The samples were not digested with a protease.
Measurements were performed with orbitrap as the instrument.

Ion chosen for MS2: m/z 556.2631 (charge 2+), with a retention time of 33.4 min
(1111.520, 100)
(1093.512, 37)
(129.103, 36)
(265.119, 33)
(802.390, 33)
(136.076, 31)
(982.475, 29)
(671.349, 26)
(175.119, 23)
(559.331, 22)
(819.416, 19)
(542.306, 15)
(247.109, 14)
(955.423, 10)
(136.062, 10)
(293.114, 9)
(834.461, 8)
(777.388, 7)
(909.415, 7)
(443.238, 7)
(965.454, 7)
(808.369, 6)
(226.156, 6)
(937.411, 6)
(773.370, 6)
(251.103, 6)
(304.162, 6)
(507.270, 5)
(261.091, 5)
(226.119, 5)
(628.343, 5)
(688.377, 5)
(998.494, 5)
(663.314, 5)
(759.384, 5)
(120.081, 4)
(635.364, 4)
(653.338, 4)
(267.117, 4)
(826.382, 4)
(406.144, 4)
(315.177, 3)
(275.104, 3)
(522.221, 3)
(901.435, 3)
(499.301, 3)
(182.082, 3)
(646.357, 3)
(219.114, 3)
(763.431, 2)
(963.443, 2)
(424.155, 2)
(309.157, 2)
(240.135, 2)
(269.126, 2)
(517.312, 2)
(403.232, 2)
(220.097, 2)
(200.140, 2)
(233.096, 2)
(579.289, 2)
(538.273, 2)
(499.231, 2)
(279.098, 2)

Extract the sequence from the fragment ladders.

The precursor at m/z 556.2631, charge 2+, has a neutral mass of 1110.512 Da.

y-ion ladder, read starting at the C-terminus, from H2O plus a proton (19.018):
y1 175.119: +156.101 = R
y2 304.162: +129.043 = E
y4 559.331: +255.169 = a gap (could be R + V, in either order)
y5 688.377: +129.046 = E
y6 819.416: +131.039 = M
y7 982.475: +163.059 = Y
Remainder from the last y ion to MH+: 129.04 = E

Here is the b series, read from the N-terminus and starting from a proton (1.007):
b2 293.114: +292.107 = a gap (could be E + Y, in either order)
b3 424.155: +131.041 = M
b 808.369: +384.214 = a gap, left open
b 937.411: +129.042 = E
Between the last b ion and the whole peptide (MH+ - H2O): 156.10 = R

Combined: EYME(255.169 Da)ER. These steps give only the mass of each gap.

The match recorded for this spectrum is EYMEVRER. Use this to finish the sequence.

255.169 Da is VR, whose residues add up to 255.170.
The whole peptide comes to 1110.513 Da, against 1110.512 measured.

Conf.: secure, 99%
Matched peaks: {"y1": 175.119, "y2": 304.162, "y4": 559.331, "y5": 688.377, "y6": 819.416, "y7": 982.475, "b2": 293.114, "b3": 424.155, "b6": 808.369, "b7": 937.411, "y3-NH3": 443.238, "y4-NH3": 542.306, "y5-NH3": 671.349, "y6-NH3": 802.390, "y7-NH3": 965.454, "b2-H2O": 275.104, "b3-H2O": 406.144, "a2": 265.119, "a7": 909.415, "p": 1111.520, "internal-ME-CO": 233.096, "internal-ME": 261.091, "Imm-Y": 136.076}